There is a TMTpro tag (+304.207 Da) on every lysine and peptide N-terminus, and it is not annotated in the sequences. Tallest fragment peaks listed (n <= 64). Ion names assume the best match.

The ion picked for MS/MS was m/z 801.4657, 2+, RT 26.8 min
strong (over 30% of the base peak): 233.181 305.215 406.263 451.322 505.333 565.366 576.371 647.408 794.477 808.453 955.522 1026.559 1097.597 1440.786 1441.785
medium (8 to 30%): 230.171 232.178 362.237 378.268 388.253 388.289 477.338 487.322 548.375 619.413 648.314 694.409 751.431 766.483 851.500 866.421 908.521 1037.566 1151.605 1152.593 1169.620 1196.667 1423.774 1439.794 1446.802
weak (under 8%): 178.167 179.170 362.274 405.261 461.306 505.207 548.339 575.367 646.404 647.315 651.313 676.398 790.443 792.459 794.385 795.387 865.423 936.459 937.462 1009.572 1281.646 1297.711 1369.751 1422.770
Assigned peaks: y1 at 451.322, y2 at 565.366, y3 at 694.409, y4 at 751.431, y5 at 808.453, y6 at 955.522, y7 at 1026.559, y8 at 1097.597, y9 at 1196.667, b1 at 406.263, b2 at 505.333, b3 at 576.371, b4 at 647.408, b5 at 794.477, b6 at 851.500, b7 at 908.521, b8 at 1037.566, b9 at 1151.605, y2-NH3 at 548.339, y3-H2O at 676.398, y5-H2O at 790.443, b2-H2O at 487.322, a1 at 378.268, a2 at 477.338, a3 at 548.375, a4 at 619.413, a5 at 766.483, a8 at 1009.572, prec-H2O^2 at 792.459, whole tag at 305.215
Interpretation: TVAAFGGENK (confidence 99%)
Modified residues: only the fixed ones
Theoretical neutral mass: 1600.9070 Da
Precursor mass error: +6.1 ppm
Explained intensity: 68%
Cleavages seen: 9 of 9
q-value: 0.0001
Protein: Bile salt export pump (Abcb11, Q9QY30)
Position in protein: 290-299
Residues the ladder does not order: none

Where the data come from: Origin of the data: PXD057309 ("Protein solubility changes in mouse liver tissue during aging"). The sample under study is from Mus musculus. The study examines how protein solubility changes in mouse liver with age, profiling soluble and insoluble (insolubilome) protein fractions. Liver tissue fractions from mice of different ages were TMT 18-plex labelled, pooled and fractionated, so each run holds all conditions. The sample: run type: fraction series; material: liver; fraction: 48. Proteins were digested with trypsin. Fragmentation: HCD; instrument: Orbitrap Exploris 480.